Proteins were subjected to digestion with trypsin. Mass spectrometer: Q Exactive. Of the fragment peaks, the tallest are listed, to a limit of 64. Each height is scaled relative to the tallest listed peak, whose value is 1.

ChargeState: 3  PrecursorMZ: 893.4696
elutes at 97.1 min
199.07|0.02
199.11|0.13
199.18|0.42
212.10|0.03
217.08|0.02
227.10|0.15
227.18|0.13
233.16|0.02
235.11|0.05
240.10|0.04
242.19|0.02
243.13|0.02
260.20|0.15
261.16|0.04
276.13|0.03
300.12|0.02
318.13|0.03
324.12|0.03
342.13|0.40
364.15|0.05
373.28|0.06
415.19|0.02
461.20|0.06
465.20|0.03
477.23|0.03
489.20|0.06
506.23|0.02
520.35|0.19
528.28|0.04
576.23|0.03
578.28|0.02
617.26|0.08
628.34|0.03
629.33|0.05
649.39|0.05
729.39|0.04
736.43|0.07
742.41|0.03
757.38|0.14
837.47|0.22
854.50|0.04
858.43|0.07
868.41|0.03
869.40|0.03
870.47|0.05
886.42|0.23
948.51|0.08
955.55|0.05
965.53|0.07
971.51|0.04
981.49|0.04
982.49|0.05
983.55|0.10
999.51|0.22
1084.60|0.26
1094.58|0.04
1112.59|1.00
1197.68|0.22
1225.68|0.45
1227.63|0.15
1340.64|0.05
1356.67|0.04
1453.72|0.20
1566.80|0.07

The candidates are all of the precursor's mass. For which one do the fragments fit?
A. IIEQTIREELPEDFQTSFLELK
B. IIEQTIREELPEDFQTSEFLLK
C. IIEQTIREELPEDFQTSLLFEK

B
Series b and y, matched ions: 14 for A, 16 for B and 13 for C.

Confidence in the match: 0.99
Labelled peaks: {"199.07": "int(SE-18)", "199.11": "int(PE-28)", "199.18": "a2", "217.08": "int(SE)", "227.10": "int(PE)", "227.18": "b2", "233.16": "int(FL-28)", "242.19": "y2-18", "243.13": "int(IE)", "260.20": "y2", "261.16": "int(FL)", "276.13": "int(FQ)", "300.12": "int(TSE-18)", "318.13": "int(TSE)", "324.12": "int(PED-18)", "342.13": "int(PED)", "364.15": "int(SEF)", "373.28": "y3", "415.19": "int(REE)", "465.20": "int(TSEF)", "477.23": "int(SEFL)", "489.20": "int(PEDF)", "520.35": "y4", "528.28": "int(IREE)", "617.26": "int(PEDFQ)", "649.39": "y5", "736.43": "y6", "837.47": "y7", "854.50": "b7", "948.51": "y8-17", "955.55": "a8", "965.53": "y8", "982.49": "y16-17^2", "983.55": "b8", "1084.60": "a9", "1094.58": "b9-18", "1112.59": "b9", "1197.68": "a10", "1225.68": "b10", "1227.63": "y10", "1356.67": "y11", "1453.72": "y12", "1566.80": "b13"}